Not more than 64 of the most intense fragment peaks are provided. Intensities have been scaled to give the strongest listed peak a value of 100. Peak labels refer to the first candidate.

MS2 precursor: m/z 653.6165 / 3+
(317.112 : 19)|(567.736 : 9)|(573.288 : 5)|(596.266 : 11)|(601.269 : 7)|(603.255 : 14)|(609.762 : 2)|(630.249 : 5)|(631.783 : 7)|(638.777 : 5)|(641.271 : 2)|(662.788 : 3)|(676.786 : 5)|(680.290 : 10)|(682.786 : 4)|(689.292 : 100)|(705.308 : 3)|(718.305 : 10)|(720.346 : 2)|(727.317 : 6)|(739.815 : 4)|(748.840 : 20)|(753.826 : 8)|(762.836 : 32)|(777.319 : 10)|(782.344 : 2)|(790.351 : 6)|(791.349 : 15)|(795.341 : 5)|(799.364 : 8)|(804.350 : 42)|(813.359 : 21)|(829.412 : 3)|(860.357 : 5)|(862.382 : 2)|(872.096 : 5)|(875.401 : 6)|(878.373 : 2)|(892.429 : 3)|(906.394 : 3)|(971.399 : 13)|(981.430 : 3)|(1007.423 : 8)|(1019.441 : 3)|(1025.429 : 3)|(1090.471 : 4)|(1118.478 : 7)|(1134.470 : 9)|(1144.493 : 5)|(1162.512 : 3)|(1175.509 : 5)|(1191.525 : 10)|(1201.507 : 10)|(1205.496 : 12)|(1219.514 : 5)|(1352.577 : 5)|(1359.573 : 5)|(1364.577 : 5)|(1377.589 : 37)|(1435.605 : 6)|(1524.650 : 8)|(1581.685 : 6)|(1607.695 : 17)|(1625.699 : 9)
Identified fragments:
mz,ion
601.269,b6
1191.525,b11
596.266,b11^2
631.783,b12^2 +A
1377.589,b13 +D
689.292,b13^2
1524.650,b14 +F
762.836,b14^2
1625.699,b15 +T
813.359,b15^2
906.394,b16^2 +W
739.815,y12-17^2
1359.573,b13-18
680.290,b13-18^2
753.826,b14-18^2
1607.695,b15-18
804.350,b15-18^2
Possible identities: {"TAAYGHFGRDDADFTWE": 0.75}
Observed mass: 1957.828 Da

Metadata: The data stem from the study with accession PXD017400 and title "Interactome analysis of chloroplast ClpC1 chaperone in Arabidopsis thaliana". Sample from Arabidopsis thaliana. Digestion: trypsin. The peptides were measured on Q Exactive.